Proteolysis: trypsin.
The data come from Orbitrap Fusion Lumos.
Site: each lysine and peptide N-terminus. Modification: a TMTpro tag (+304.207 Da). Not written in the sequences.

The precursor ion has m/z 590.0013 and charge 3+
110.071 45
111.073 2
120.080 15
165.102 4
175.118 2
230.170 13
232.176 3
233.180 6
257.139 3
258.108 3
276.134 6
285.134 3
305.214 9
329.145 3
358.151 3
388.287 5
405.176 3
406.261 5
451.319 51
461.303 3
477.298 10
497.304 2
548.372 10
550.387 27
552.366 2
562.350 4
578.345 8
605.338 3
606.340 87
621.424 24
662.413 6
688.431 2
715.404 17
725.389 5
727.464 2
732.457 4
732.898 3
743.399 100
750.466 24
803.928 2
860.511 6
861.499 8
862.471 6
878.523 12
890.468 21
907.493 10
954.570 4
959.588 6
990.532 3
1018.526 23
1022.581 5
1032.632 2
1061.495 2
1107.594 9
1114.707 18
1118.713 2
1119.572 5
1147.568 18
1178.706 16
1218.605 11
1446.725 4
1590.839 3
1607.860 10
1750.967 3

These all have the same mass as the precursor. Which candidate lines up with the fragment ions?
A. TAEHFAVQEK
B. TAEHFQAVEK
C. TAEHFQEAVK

Select C (TAEHFQEAVK). Matched b and y ion counts: 7 for A, 9 for B and 13 for C.

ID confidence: very high
Matched peaks:
y1	451.319
y2	550.387
y3	621.424
y4	750.466
y5	878.523
b1	406.261
b2	477.298
b3	606.340
b4	743.399
b5	890.468
b6	1018.526
b7	1147.568
b8	1218.605
y4-18	732.457
y5-18	860.511
y5-17	861.499
b4-18	725.389
a3	578.345
a4	715.404
a5	862.471
a6	990.532
a7	1119.572
int(HF-28)	257.139
int(QE)	258.108
int(FQ)	276.134
int(HF)	285.134
int(QEA)	329.145
int(FQE)	405.176
imm. H	110.071
imm. F	120.080
tag ion	305.214
imm. H+i	111.073